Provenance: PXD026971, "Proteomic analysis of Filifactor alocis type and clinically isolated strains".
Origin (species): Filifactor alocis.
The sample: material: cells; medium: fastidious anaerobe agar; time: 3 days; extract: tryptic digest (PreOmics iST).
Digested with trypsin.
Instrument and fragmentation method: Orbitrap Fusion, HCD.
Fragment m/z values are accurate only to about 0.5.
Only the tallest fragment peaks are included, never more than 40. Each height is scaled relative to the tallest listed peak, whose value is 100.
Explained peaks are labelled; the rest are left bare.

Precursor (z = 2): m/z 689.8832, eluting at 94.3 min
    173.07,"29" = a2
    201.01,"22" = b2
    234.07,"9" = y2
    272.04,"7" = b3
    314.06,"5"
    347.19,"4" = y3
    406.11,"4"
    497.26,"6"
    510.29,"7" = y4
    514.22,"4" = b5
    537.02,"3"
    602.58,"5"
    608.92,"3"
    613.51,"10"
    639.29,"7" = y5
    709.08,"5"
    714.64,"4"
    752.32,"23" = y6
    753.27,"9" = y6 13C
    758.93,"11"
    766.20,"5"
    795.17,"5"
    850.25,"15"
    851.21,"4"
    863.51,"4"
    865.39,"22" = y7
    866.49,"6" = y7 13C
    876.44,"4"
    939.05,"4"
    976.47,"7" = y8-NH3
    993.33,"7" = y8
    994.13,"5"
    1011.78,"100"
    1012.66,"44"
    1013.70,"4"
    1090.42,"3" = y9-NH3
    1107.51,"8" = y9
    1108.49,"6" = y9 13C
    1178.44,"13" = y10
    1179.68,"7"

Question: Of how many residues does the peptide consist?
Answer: The peptide is 12 residues long.

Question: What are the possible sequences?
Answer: SLANQIIEYLSK, probability 99%

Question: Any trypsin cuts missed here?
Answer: There are none.

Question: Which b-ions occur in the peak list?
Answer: b2, b3 and b5.

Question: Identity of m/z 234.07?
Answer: At m/z 234.07 the ion is y2, which denotes the last 2 residues (SK), charge 1+.

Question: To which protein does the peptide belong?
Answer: 2-oxoglutarate reductase (pdxB, D6GSV7), residues 292 to 303.